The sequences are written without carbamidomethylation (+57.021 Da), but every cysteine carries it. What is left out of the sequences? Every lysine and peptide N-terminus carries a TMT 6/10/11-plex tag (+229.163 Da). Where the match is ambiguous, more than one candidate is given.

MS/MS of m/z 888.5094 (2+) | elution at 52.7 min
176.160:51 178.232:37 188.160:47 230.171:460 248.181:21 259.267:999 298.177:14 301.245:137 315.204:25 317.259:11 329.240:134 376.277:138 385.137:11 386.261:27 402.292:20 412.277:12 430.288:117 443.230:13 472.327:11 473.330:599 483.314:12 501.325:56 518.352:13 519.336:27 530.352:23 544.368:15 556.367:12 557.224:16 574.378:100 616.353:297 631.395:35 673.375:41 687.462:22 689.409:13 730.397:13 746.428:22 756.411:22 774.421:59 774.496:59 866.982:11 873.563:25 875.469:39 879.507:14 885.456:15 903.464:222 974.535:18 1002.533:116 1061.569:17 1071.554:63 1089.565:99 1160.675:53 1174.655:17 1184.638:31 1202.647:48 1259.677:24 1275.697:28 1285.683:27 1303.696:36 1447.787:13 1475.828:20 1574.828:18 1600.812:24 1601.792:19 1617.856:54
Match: VTADGTEVSLTPK, confident, 99%
Mods: only the fixed ones
Elemental formula: C72[13C]8H136N16[15N]2O26
Error: -2.2 ppm
Cleavages seen: 12 of 12
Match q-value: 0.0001
Protein: Transcriptional regulatory protein ResD (resD, P35163)
Residues: 154-166
Order not shown by the fragments: none
Matched peaks: y1 at 376.277; y2 at 473.330; y3 at 574.378; y4 at 687.462; y5 at 774.496; y6 at 873.563; y9 at 1160.675; y10 at 1275.697; y12 at 1447.787; b1 at 329.240; b2 at 430.288; b3 at 501.325; b4 at 616.353; b5 at 673.375; b6 at 774.421; b7 at 903.464; b8 at 1002.533; b9 at 1089.565; b10 at 1202.647; b11 at 1303.696; y3-H2O at 556.367; b2-H2O at 412.277; b3-H2O at 483.314; b6-H2O at 756.411; b7-H2O at 885.456; b9-H2O at 1071.554; b10-H2O at 1184.638; b11-H2O at 1285.683; a1 at 301.245; a2 at 402.292; a6 at 746.428; a7 at 875.469; a8 at 974.535; a9 at 1061.569; a10 at 1174.655; p-H2O²⁺ at 879.507; tag ion at 230.171

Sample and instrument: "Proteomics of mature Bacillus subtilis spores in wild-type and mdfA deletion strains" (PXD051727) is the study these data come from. The sample comes from Bacillus subtilis PY79. Recorded for this sample: strain: PY79; material: mature spores; extract: high pH reversed-phase peptide fraction; fraction: 4. Protease for the digest: trypsin. Note that the instrument was Orbitrap Fusion.